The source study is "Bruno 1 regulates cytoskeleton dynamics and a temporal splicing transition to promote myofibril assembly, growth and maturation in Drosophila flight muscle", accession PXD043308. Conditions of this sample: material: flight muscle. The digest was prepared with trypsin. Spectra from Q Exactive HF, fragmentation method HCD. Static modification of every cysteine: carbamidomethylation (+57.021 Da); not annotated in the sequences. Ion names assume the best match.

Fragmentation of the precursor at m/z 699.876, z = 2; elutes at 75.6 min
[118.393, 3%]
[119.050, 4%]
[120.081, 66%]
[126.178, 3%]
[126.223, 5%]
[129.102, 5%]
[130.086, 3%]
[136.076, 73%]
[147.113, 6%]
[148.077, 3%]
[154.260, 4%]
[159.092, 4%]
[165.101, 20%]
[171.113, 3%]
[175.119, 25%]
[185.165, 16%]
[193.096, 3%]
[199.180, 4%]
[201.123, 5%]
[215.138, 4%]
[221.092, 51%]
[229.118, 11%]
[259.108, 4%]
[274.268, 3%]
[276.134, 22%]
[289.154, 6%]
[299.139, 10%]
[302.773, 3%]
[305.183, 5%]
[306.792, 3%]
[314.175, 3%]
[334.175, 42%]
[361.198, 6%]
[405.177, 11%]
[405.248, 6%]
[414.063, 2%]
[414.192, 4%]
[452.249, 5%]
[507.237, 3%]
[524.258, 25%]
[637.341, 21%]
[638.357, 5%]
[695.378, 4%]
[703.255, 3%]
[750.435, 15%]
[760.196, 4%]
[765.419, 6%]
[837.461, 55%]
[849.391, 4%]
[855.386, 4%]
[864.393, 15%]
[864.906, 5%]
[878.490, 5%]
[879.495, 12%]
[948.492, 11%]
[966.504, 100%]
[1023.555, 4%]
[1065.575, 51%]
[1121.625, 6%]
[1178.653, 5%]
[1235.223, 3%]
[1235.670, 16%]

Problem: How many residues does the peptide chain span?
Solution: It contains 11 residues.

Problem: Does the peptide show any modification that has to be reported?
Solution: No reportable modification.

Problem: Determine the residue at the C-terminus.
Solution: R, arginine.

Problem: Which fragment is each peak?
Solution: y1 +R = 175.119; y2 +W = 361.198; y3 +Y = 524.258; y4 +I = 637.341; y5 +L = 750.435; y6 +S = 837.461; y7 +E = 966.504; y8 +V = 1065.575; y9 +L = 1178.653; y10 +G = 1235.670; b2 +YG = 221.092; b3 +L = 334.175; y3-NH3 = 507.237; y7-H2O = 948.492; a2 = 193.096; internal-GL = 171.113; internal-SL = 201.123; internal-VE = 229.118; immonium Y = 136.076; immonium W = 159.092

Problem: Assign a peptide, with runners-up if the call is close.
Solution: YGLVESLIYWR
P(correct): 0.99

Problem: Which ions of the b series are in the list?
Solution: b2 and b3.